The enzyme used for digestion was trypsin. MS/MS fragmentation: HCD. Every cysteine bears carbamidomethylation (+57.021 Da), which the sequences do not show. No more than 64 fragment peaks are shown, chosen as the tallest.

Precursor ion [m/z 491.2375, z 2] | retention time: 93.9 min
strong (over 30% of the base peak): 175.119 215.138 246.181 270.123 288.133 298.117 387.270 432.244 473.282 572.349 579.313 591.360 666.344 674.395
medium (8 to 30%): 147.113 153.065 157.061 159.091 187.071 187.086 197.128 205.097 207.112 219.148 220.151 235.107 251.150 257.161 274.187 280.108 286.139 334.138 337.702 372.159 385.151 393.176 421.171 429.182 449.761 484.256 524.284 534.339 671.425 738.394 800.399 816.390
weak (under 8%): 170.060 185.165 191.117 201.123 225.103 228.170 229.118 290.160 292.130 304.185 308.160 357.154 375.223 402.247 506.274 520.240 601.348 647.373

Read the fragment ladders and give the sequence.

Precursor m/z 491.2375 at 2+ works out to 980.460 Da neutral mass.

Series: y; read from: C-terminus; start: water plus a proton (19.018):
y1 147.113: +128.095 = K
y2 246.181: +99.068 = V
y3 375.223: +129.042 = E
y4 432.244: +57.021 = G
y5 579.313: +147.069 = F
y6 666.344: +87.031 = S
Gap between the last y ion and the whole peptide (MH+): 315.12 = a gap (could be E + W, in either order)

Putting the steps together: [gap 315.12]SFGEVK. This is not a full sequence.

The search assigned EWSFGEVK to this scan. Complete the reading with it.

EW weighs 315.122, for the gap of 315.12.
Whole peptide: calculated 980.460 Da, measured 980.460.

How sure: secure
Peak annotations: y1 +K (147.113) | y2 +V (246.181) | y3 +E (375.223) | y4 +G (432.244) | y5 +F (579.313) | y5^2 (290.160) | y6 +S (666.344) | y2-H2O (228.170) | b2-H2O (298.117) | b3-H2O (385.151) | a2 (288.133) | internal GEV (286.139) | internal SFG (292.130) | internal FGE (334.138) | internal SFGE (421.171) | W immonium (159.091)
Apparently also in the isolation window: EIM[+15.9949]GFLVR (2+), giving y1 (175.119) | y2 (274.187) | y3 (387.270) | y4 (534.339) | y5 (591.360) | y6 (738.394)